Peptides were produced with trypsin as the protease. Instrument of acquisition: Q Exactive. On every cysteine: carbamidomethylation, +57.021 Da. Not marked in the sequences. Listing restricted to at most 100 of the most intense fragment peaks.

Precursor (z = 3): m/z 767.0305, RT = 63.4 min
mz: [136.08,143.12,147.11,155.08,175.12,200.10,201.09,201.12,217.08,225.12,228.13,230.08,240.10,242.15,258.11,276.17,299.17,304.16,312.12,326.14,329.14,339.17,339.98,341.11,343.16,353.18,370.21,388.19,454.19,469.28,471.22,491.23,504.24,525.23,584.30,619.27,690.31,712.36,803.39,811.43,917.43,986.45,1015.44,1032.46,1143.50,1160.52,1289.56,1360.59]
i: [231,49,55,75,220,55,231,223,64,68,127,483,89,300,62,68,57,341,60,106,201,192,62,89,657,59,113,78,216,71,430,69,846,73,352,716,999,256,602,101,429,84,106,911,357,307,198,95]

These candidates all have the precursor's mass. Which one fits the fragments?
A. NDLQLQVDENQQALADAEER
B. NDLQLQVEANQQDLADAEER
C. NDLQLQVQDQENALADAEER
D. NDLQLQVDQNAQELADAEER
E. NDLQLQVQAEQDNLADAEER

Final answer: E, NDLQLQVQAEQDNLADAEER. Matched b and y ion counts: 12 for A, 12 for B, 13 for C, 12 for D and 17 for E.

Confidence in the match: high
Peak assignments: y1 = 175.12, int QA = 200.10, int AE = 201.09, int QV = 228.13, b2 = 230.08, int EQ-18 = 240.10, int LQ = 242.15, int EQ = 258.11, int VQA = 299.17, y2 = 304.16, b3-17 = 326.14, int QAE = 329.14, b3 = 343.16, int QLQ = 370.21, b4-17 = 454.19, int QLQV = 469.28, b4 = 471.22, y4 = 504.24, b5 = 584.30, y5 = 619.27, y6 = 690.31, b6 = 712.36, y7 = 803.39, b7 = 811.43, y8 = 917.43, y9-17 = 1015.44, y9 = 1032.46, y10-17 = 1143.50, y10 = 1160.52, y11 = 1289.56, y12 = 1360.59